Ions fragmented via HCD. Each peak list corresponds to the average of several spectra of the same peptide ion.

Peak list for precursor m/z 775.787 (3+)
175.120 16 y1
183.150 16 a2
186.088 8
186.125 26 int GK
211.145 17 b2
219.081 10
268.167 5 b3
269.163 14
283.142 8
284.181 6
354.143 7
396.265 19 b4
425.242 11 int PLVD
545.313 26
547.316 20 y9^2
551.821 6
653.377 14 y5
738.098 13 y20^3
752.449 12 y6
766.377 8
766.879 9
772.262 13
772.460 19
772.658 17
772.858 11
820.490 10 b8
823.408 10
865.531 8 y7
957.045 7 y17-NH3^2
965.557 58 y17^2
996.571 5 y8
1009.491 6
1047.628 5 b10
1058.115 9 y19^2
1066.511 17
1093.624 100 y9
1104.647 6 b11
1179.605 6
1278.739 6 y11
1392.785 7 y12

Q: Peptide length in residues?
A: 21 residues in total.

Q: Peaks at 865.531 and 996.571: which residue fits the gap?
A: The two peaks differ by 131.040; this matches methionine (M), residue mass 131.040.

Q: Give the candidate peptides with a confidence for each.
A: LPGKPLVDINGKPMIVHVLER [99%]